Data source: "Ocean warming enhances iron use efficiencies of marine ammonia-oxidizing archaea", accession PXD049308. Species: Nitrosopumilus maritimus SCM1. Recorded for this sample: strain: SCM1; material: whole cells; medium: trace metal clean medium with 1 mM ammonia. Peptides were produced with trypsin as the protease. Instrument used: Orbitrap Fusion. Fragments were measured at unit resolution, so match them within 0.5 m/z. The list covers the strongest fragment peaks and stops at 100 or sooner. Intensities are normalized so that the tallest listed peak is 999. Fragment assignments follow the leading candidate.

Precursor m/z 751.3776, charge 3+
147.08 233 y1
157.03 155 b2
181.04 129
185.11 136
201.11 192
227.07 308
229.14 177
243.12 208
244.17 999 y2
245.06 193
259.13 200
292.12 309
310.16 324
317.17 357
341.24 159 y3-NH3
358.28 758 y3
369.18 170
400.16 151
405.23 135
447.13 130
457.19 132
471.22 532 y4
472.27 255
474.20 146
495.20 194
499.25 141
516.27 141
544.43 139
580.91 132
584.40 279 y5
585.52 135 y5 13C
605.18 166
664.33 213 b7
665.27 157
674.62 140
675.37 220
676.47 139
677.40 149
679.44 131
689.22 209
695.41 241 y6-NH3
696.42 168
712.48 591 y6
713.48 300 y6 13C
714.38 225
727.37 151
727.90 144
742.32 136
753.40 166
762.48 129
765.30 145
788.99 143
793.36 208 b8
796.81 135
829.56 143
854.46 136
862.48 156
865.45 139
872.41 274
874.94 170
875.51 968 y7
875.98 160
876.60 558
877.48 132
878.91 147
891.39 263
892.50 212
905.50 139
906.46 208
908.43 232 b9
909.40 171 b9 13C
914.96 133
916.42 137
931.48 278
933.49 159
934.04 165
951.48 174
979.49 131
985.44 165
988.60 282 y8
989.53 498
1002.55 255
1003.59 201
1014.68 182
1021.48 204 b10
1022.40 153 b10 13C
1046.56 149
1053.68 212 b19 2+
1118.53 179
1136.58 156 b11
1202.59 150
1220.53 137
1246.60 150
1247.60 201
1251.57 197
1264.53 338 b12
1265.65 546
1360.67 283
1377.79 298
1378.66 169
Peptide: VGTGFSDEDLDQLYQILNPK [firm]
Theoretical neutral mass: 2251.1008 Da | Error: +4.5 ppm | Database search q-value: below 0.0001 | Species: Nitrosopumilus maritimus | Precursor neutral mass: 2251.111 Da | Residues the ladder does not order: V1-G2, T3-D7